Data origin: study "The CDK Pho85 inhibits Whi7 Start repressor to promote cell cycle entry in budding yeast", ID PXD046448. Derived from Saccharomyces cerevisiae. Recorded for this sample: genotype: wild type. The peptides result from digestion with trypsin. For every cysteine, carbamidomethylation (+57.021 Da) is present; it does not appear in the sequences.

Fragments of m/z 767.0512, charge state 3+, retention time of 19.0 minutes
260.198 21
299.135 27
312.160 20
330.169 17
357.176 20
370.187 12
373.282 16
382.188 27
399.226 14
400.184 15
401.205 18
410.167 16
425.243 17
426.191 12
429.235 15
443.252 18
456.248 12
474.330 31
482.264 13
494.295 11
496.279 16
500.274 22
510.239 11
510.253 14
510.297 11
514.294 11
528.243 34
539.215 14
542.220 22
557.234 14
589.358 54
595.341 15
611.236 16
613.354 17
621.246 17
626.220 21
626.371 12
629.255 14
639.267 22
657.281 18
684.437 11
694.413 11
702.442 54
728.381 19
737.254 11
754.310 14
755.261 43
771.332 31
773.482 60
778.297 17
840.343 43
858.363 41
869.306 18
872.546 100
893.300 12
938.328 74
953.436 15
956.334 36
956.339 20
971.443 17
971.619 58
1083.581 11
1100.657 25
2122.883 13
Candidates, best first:
- T[+79.9663]QSTQENSLQEVVAIDTLLK at M+2, more likely than not, 75%
- TQS[+79.9663]TQENSLQEVVAIDTLLK at M+2, less likely, 15%
- TQST[+79.9663]QENSLQEVVAIDTLLK at M+2, less likely, 5%
Same sequence; the site is what is uncertain.
From protein: Protein SRL3 (SRL3, P36167)
Measured neutral mass: 2298.132 Da (M+2 peak)
Peak identities (top candidate): y8 (872.546) | b8-H2O (938.328) | y7 (773.482) | y9 (971.619) | y6 (702.442) | y5 (589.358) | b6 (755.261) | b8-H3PO4 (858.363) | b8 (956.334) | b5-H3PO4 (528.243) | b7-H3PO4 (771.332) | y4 (474.330) | b3-H3PO4 (299.135) | y10 (1100.657) | y2 (260.198) | b5 (626.220) | int QEV (357.176) | int AIDT (401.205) | b6-H3PO4 (657.281) | b7 (869.306) | int IDTL (443.252) | int IDT (330.169) | b9-H3PO4 (971.443) | y3 (373.282) | b4-H3PO4 (400.184) | int EVVA (399.226) | int QEVV (456.248) | b6-H2O (737.254) | y6-H2O (684.437)